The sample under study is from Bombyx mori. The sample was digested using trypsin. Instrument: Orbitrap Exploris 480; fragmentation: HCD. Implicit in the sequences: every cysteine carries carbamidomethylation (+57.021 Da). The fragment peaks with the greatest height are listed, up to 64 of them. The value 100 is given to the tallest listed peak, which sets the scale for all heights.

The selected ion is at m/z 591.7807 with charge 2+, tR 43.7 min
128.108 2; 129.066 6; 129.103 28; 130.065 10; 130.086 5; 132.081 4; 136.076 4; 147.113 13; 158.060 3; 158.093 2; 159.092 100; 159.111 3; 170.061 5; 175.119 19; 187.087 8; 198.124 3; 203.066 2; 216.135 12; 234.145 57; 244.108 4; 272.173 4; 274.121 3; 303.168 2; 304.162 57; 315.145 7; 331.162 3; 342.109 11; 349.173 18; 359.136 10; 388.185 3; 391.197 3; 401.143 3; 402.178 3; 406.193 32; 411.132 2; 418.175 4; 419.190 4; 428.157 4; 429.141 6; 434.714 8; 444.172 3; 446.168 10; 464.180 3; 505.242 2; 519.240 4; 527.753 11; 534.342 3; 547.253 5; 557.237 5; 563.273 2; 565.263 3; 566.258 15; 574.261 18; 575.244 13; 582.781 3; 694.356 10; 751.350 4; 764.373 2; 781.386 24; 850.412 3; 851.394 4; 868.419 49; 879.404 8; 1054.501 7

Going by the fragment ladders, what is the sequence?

The uncharged mass of the precursor at m/z 591.7807 (2+) is 1181.547 Da.

y series, C-terminal residue first, counted from water plus a proton (19.018):
y1 175.119: +156.101 = R
y2 304.162: +129.043 = E
y3 419.190: +115.028 = D
y4 566.258: +147.068 = F
y5 694.356: +128.098 = K
y6 781.386: +87.030 = S
y7 868.419: +87.033 = S
y8 1054.501: +186.082 = W
Going from the last y ion to the whole peptide (MH+): 128.05 = perhaps Q, or A + G (order unknown)

b series read N-terminus first; origin at a proton (1.007):
b 129.066: +128.059 = perhaps Q, or A + G (order unknown)
b 315.145: +186.079 = W
b 402.178: +87.033 = S
b 764.373: +362.195 = an open gap
b 879.404: +115.031 = D
Remaining mass between the last b ion and MH+ - H2O: 285.14 = perhaps E + R, or V + W (order unknown)

What the steps support is [gap 128.059]WSSKFDER; they leave the rest open.

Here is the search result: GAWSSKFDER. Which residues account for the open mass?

128.059 = GA (calculated 128.059)
Its calculated mass is 1181.547 Da, and the precursor gives 1181.547.

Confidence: 99%
What each peak is:
b2: 129.066
y1-NH3: 158.093
immonium W: 159.092
y1: 175.119
internal-SK-H2O: 198.124
internal-SK: 216.135
internal-WS: 274.121
internal-SSK: 303.168
y2: 304.162
b3: 315.145
y6^2+: 391.197
b4: 402.178
y3: 419.190
y7^2+: 434.714
y8-NH3^2+: 519.240
y8^2+: 527.753
y9^2+: 563.273
y4: 566.258
parent-H2O^2+: 582.781
y5: 694.356
b7: 764.373
y6: 781.386
y7-H2O: 850.412
y7-NH3: 851.394
y7: 868.419
b8: 879.404
y8: 1054.501